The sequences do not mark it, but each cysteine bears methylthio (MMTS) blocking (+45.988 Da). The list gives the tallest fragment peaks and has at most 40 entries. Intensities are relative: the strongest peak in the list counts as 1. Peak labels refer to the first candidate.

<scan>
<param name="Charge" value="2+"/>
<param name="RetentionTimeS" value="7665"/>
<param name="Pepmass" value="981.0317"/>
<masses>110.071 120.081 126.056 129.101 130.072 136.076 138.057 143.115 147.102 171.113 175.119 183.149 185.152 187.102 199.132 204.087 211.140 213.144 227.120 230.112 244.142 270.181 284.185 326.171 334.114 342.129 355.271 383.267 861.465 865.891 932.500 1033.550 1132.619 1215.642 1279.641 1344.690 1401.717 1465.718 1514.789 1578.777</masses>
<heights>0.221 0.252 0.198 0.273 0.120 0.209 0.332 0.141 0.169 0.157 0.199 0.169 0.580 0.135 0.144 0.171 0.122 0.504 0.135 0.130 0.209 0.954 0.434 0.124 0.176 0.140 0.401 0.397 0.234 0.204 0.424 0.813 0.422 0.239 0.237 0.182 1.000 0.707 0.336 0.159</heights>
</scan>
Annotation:
y(1) 175.119
y(7) 861.465
y(8) 932.500
y(9) 1033.550
y(10) 1132.619
y(11) 1279.641
y(13) 1465.718
b(3) 270.181
b(4) 383.267
y(12)-CH4SO 1344.690
y(13)-CH4SO 1401.717
a(4) 355.271
Rank 1: VIGLIGEM[Oxidation]VTANTLQVMR, favoured or VLGLIGEM[Oxidation]VTANTLQVMR, outside chance
I/L variants: identical fragment masses.

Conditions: The sample material stems from Campylobacter jejuni subsp. jejuni 81116. Cleaved with trypsin. MS used: Q Exactive.